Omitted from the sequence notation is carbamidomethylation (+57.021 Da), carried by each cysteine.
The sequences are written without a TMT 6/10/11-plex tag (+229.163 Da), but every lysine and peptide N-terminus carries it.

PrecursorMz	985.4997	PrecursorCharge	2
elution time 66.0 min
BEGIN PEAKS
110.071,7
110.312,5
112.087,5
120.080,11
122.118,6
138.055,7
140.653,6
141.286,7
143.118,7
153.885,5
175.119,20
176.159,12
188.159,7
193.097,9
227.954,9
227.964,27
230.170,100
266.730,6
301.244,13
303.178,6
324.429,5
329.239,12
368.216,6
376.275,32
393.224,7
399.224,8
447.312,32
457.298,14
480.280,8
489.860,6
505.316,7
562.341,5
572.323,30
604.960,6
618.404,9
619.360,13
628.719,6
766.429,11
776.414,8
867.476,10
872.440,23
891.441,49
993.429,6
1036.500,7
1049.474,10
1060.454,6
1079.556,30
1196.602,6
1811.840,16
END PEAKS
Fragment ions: 376.275: y1, 447.312: y2, 562.341: y3, 619.360: y4, 766.429: y5, 867.476: y6, 1079.556: y8, 329.239: b1, 457.298: b2, 572.323: b3, 776.414: b5, 891.441: b6, 301.244: a1, 120.080: imm F, 230.170: tag ion
Putative peptide: VQDFGDPDTFGDAK, 99%
PTMs: only the fixed ones; Molecular formula: C82[13C]8H134N18[15N]2O29; Calculated mass: 1968.9835 Da; Error: +0.7 ppm; Explained intensity: 56%; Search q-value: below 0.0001; Taxon: Drosophila melanogaster; Order not shown by the fragments: F4-G5, P7-D8

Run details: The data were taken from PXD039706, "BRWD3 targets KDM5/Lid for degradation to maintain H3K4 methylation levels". Taxon: Drosophila melanogaster. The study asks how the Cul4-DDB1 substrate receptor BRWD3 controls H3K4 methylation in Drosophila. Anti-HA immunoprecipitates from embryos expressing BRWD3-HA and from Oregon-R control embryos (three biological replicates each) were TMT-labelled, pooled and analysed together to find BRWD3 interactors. Sample conditions: material: embryos; time: 18-24 h after egg laying; extract: anti-HA immunoprecipitation; mixed conditions: BRWD3-HA IP and Oregon-R control IP, 3 replicates each. Digestion of the proteins employed trypsin. Mass spectrometer Orbitrap Fusion, fragmentation HCD.